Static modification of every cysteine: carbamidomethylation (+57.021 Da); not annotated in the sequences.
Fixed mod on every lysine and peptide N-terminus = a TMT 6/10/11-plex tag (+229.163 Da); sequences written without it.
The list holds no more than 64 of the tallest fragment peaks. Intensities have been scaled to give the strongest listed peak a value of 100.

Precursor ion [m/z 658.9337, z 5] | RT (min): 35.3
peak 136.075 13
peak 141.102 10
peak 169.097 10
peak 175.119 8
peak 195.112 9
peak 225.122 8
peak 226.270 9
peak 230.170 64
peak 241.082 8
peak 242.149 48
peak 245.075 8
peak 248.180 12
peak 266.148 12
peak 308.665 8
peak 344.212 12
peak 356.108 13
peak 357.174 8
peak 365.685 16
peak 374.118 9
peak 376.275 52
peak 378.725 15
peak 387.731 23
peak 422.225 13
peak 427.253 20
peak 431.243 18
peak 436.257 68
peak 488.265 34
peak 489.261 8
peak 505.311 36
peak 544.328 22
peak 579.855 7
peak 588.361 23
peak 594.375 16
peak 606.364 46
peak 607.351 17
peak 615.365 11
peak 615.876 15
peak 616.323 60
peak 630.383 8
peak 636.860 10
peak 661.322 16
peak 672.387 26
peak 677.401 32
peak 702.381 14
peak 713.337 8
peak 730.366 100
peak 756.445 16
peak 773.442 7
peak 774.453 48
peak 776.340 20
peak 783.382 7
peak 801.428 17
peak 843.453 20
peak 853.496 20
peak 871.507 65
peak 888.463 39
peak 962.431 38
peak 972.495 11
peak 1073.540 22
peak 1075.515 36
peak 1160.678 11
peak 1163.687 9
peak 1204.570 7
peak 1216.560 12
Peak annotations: 376.275 -> y1, 606.364 -> y3, 677.401 -> y4, 774.453 -> y5, 387.731 -> y5 2+, 871.507 -> y6, 436.257 -> y6 2+, 344.212 -> b1, 431.243 -> b2, 488.265 -> b3, 616.323 -> b4, 730.366 -> b5, 843.453 -> b6, 972.495 -> b7, 1216.560 -> b9, 756.445 -> y5-H2O, 378.725 -> y5-H2O 2+, 853.496 -> y6-H2O, 427.253 -> y6-H2O 2+, 713.337 -> b5-NH3, 141.102 -> int PA-CO, 169.097 -> int PA, 195.112 -> int PP, 245.075 -> int ED, 266.148 -> int PPA, 356.108 -> int EED-H2O, 357.174 -> int NLE, 374.118 -> int EED, 544.328 -> int KAD, 615.365 -> int EQK, 672.387 -> int QKAD, 230.170 -> tag ion
Leading candidate: NSGQNLEEDMGQSEQKADPPATEK, near certain
Calculated mass: 3289.6341 Da; Mass error: -0.6 ppm; Explained intensity: 63%; Backbone bonds with an ion: 13 of 23; Protein's organism: Homo sapiens; Neutral mass: 3289.632 Da; Order taken from the database: E8-D9, M10-D18, T22-E23

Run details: Species of origin: Homo sapiens. Experimental condition: strain: SaOS-2; material: osteosarcoma cells; tmt mix: MST4 overexpression and empty vector control, three replicates each. The sample was digested using trypsin. The peptide ions were fragmented by HCD; the mass spectrometer was Orbitrap Fusion.